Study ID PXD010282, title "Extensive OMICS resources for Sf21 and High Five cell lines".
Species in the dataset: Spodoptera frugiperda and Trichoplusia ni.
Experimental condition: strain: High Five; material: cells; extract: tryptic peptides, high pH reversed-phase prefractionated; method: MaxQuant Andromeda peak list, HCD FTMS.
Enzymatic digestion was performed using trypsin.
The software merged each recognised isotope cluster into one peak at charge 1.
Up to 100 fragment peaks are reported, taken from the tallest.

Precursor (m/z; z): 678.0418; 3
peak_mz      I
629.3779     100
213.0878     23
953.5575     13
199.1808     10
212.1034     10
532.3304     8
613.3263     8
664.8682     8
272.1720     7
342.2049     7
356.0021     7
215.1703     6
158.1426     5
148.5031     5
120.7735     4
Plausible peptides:
#1 ILDVTPDLPDPNIPLFPR (90%)
Modified residues: none; Chemical formula: C95H150N22O27; Calculated mass: 2031.1041 Da; Error: -0.2 ppm; From protein: Uncharacterized protein LOC118276698 isoform X1 (LOC118276698, A0A9R0DZ17); Location: 632-649; Observed mass: 2031.104 Da; Residues the ladder does not order: I1-D3, V4-D10, P11-I13, L15-F16, P17-R18
Peak annotations: 199.1808: a2, 212.1034: internal-PN, 213.0878: internal-PD, 272.1720: y2, 342.2049: b3, 532.3304: y4, 629.3779: y5, 953.5575: y8